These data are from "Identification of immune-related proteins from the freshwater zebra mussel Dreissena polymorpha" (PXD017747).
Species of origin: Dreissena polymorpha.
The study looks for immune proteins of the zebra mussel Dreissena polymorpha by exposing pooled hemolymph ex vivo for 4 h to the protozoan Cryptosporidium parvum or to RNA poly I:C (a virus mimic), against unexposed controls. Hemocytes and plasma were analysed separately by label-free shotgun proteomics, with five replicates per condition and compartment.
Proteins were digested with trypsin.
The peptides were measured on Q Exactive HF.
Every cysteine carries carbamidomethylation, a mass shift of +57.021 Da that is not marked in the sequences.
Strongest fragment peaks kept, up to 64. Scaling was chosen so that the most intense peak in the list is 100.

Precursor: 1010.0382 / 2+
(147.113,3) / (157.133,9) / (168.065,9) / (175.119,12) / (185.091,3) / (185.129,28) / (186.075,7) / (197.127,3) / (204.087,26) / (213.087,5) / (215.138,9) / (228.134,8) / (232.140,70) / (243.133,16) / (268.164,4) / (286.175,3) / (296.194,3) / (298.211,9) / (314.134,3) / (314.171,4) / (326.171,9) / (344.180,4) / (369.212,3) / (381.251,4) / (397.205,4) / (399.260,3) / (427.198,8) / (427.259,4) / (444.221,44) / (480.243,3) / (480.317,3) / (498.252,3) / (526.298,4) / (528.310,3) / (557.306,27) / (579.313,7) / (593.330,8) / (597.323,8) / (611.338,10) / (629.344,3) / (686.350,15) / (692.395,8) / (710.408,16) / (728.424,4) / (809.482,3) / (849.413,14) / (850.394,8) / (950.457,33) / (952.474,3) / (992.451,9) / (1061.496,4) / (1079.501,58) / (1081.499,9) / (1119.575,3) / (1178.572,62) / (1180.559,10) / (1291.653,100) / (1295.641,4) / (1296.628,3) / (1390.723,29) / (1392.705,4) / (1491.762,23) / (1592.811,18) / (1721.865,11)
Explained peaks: 1291.653: y11; 232.140: y2; 1178.572: y10; 1079.501: y9; 444.221: y4; 950.457: y8; 1390.723: y12; 185.129: b2; 557.306: y5; 1491.762: y13; 1592.811: y14; 710.408: b7-H2O; 243.133: internal LE; 686.350: y6; 849.413: y7; 175.119: y1; 1721.865: y15; 611.338: b6-H2O; 157.133: a2; 215.138: internal LE-CO; 298.211: b3; 326.171: internal LPD; 427.198: y4-NH3; 213.087: internal PD; 344.180: internal LET; 314.171: internal ALE; 728.424: b7; 1061.496: y9-H2O; 427.259: b4; 629.344: b6; 185.091: internal PD-CO; 528.310: b5; 399.260: a4
Suggested sequence: LALETTVLVETYELPDGR [99%]
Modified residues: none; Chemical formula: C90H147N21O31; Calculated monoisotopic mass: 2018.0572 Da; Matched intensity: 79%; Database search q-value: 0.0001; Taxon: Dreissena polymorpha; Measured neutral mass: 2018.062 Da